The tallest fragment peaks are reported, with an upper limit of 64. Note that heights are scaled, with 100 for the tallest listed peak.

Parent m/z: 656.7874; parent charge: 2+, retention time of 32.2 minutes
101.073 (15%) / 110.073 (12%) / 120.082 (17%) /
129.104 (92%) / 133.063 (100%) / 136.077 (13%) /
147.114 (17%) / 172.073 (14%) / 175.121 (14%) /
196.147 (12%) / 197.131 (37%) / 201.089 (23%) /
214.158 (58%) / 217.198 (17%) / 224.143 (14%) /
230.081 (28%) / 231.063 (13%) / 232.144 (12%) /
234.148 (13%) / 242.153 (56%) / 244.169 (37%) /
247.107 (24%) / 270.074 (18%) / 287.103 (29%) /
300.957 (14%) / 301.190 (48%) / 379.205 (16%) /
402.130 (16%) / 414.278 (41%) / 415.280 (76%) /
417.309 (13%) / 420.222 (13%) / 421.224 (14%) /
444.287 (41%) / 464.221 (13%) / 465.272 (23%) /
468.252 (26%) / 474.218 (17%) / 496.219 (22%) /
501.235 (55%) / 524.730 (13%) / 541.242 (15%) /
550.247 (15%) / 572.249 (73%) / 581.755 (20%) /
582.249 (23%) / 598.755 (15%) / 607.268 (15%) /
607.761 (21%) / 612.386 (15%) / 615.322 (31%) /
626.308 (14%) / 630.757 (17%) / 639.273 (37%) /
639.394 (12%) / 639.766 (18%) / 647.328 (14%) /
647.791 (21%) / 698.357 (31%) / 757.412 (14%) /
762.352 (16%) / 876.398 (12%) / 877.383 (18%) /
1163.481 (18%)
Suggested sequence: QLKDFM[+15.9949]DDGNN
Estimated probability: 0.90
Chemical formula: C53H81N15O22S; Monoisotopic mass: 1311.5401 Da; Precursor error: +15.3 ppm; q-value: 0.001; From protein: RNA polymerase sigma factor SigA (rpoD, A0AB35G0F0); Residues: 422-432; Organism: Leuconostoc gelidum; Residues whose order the peaks leave open: Q1-L2, K3-G9
Peak annotations:
101.073	a1+
120.082	immonium F
133.063	y1+
214.158	a2+
224.143	b2-H2O+
230.081	y2-NH3+
242.153	b2+
247.107	y2+
287.103	y3-NH3+
402.130	y4-NH3+
468.252	b4-NH3+
496.219	b8-H2O++
524.730	b9-H2O++
581.755	b10-H2O++
615.322	b5-NH3+
762.352	b6-NH3+
876.398	b7-H2O+
877.383	b7-NH3+
1163.481	b10-NH3+

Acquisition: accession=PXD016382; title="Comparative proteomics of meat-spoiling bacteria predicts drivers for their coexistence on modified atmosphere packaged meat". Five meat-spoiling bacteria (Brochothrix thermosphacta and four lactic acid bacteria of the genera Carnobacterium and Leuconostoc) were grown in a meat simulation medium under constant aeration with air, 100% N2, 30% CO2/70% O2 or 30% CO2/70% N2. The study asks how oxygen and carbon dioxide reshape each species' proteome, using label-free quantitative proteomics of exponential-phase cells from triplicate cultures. Protease used: trypsin. Recorded with HCD fragmentation (instrument: Q Exactive HF-X).